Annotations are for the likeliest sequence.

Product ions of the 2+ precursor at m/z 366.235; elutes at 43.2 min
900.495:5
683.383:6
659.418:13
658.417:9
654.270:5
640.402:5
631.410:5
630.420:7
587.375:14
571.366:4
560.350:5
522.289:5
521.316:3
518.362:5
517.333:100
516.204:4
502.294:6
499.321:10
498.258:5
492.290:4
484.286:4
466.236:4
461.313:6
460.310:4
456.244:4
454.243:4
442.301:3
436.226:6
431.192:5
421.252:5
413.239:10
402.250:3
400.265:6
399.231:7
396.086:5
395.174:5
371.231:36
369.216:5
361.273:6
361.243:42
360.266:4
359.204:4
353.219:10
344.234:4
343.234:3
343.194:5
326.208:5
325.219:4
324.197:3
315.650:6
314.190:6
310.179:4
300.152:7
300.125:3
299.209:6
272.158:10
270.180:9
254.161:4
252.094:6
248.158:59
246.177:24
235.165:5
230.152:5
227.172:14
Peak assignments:
mz,ion
248.158,y2
361.243,y3
460.310,y4
517.333,y5
630.420,y6
272.158,b3
371.231,b4
230.152,y2-H2O
343.234,y3-H2O
442.301,y4-H2O
499.321,y5-H2O
353.219,b4-H2O
270.180,int IGV
Candidate sequences:
* TIGVLTK | high, 99%
Modified residues: none
Theoretical neutral mass: 730.4589 Da
Explained intensity: 50%
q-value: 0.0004
Order not shown by the fragments: T6-K7

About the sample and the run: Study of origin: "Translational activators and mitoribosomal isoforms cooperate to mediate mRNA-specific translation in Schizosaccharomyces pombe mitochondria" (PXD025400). Source species: Schizosaccharomyces pombe 927. The sample: material: mitochondria; extract: anti-cMyc immunoprecipitate. The peptides result from digestion with trypsin. Data were collected on timsTOF Pro.